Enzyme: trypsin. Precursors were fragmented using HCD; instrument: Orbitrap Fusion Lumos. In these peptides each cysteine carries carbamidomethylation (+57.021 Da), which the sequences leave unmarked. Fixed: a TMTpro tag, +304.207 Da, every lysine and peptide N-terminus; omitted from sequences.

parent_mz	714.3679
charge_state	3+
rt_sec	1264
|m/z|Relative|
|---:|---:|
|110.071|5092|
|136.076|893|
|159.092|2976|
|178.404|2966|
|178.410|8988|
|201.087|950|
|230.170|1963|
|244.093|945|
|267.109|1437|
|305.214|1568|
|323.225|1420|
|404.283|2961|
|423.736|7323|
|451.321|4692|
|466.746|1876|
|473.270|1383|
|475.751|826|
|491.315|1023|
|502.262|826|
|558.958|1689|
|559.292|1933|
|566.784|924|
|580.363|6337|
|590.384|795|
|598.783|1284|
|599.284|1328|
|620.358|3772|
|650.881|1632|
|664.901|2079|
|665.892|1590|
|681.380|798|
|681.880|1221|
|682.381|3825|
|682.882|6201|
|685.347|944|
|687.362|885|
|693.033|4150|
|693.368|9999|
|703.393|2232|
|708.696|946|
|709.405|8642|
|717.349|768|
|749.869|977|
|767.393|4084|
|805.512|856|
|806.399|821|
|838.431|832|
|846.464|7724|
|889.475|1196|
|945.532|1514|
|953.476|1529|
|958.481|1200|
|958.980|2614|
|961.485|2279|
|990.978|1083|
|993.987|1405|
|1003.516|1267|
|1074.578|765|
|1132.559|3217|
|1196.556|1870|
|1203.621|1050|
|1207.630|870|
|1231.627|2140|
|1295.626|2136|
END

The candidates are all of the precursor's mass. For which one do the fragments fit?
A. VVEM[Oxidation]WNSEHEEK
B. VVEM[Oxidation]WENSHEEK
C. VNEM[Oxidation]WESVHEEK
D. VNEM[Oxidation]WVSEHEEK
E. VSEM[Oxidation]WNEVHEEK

Candidate E, VSEM[Oxidation]WNEVHEEK. Series b and y, matched ions: 7 for A, 7 for B, 10 for C, 7 for D and 15 for E.

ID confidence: secure
Labelled peaks:
| m/z | ion |
|---|---|
| 110.07 | immonium H |
| 159.09 | immonium W |
| 244.09 | NE internal |
| 267.11 | HE internal |
| 305.21 | intact tag |
| 404.28 | b1 |
| 423.74 | y4^2 |
| 451.32 | y1 |
| 473.27 | y5^2 |
| 491.32 | b2 |
| 580.36 | y2 |
| 620.36 | b3 |
| 693.03 | p-64^3 |
| 693.37 | p-64^3 isotope |
| 703.39 | b4-64 |
| 708.70 | p-17^3 |
| 709.41 | y3 |
| 767.39 | b4 |
| 846.46 | y4 |
| 889.48 | b5-64 |
| 945.53 | y5 |
| 953.48 | b5 |
| 1003.52 | b6-64 |
| 1074.58 | y6 |
| 1132.56 | b7-64 |
| 1196.56 | b7 |
| 1231.63 | b8-64 |
| 1295.63 | b8 |